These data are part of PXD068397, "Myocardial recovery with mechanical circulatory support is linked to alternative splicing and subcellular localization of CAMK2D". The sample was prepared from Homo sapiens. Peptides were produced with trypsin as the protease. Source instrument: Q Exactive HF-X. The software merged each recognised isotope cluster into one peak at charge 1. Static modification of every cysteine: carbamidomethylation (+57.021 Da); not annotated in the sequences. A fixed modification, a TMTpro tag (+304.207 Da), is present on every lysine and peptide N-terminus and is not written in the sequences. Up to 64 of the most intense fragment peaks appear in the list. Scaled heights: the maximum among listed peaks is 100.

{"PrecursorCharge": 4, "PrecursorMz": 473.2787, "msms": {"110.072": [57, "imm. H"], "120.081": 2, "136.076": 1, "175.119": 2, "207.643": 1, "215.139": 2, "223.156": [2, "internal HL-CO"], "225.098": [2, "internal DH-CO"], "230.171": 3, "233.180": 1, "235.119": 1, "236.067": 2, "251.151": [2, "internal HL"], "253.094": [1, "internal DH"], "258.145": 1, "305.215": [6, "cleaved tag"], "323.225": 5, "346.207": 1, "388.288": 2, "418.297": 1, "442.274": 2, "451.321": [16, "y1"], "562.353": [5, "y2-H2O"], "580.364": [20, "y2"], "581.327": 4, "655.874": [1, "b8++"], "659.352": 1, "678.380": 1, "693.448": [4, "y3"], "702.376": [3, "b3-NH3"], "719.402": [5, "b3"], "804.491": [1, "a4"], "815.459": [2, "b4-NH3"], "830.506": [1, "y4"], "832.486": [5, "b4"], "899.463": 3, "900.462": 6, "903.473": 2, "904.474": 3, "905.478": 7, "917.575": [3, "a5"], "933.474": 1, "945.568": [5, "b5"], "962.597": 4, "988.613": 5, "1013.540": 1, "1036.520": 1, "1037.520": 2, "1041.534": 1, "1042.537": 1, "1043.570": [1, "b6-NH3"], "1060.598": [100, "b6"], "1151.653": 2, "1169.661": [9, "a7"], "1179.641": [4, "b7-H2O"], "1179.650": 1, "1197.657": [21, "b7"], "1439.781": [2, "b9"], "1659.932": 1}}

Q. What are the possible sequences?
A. REELLDHLEK
Match confidence: firm

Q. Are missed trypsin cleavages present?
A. 1, located after R1.

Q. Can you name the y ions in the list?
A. y1, y2, y3 and y4.

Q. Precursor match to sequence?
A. The theoretical m/z is 473.2790, which gives an error of -0.6 ppm.

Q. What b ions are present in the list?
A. b3, b4, b5, b6, b7, b8 and b9.